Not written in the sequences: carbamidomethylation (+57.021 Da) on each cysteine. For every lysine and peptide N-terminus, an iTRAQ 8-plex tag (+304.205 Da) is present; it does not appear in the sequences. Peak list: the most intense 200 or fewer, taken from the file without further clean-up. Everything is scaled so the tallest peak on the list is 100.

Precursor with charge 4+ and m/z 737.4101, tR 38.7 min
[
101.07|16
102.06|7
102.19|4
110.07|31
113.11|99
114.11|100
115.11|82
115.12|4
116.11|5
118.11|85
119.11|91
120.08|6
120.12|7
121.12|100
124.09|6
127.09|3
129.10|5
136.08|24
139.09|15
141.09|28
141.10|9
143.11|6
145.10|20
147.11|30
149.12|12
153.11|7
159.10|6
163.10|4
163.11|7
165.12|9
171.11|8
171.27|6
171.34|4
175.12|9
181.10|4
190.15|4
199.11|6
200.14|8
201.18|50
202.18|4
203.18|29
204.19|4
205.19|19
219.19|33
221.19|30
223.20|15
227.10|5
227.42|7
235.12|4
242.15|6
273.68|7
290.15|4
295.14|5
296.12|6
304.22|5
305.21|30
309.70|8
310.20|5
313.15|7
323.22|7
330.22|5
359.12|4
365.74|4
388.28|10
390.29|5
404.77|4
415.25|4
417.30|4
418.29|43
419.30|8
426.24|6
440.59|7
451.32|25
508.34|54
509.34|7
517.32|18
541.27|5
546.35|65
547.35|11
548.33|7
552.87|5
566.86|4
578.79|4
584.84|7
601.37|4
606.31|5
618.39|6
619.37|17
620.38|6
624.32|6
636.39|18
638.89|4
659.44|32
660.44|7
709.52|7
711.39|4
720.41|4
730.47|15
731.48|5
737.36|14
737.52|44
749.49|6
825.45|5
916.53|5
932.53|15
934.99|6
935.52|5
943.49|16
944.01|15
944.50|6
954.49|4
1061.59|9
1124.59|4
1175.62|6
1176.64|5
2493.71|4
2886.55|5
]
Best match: LQIASDENYKDPTNLQGK - near certain
PTMs: only the fixed ones
Calculated monoisotopic mass: 2945.6226 Da
Precursor error: -3.8 ppm
Explained intensity: 57%
Cleavages seen: 11 of 17
Observed mass: 2945.611 Da
Order not shown by the fragments: S5-D6, E7-N8, Y9-K10, D11-N14
Fragment ions: 101.07 imm. Q; 102.06 imm. E; 113.11 tag reporter; 114.11 tag reporter; 115.11 tag reporter; 115.12 tag reporter; 116.11 tag reporter; 118.11 tag reporter; 119.11 tag reporter; 120.12 tag reporter; 121.12 tag reporter; 136.08 imm. Y; 305.21 intact tag; 313.15 internal PTN; 359.12 internal DEN; 390.29 a1; 418.29 b1; 419.30 b1 iso1; 451.32 y1; 508.34 y2; 509.34 y2 iso1; 546.35 b2; 547.35 b2 iso1; 618.39 y3-H2O; 619.37 y3-NH3; 620.38 y3-NH3 iso1; 636.39 y3; 659.44 b3; 660.44 b3 iso1; 711.39 internal YKD; 730.47 b4; 731.48 b4 iso1; 749.49 y4; 932.53 b6; 934.99 b11-NH3++; 1175.62 b8; 1176.64 y8

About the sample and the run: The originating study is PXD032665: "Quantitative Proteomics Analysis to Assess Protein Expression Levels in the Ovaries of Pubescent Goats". Sample species: Capra hircus. Sample conditions: strain: Anhui white goat; material: ovary; itraq mix: prepubertal and pubertal ovaries. Proteolysis: trypsin. The mass spectrometer used for acquisition was Q Exactive HF.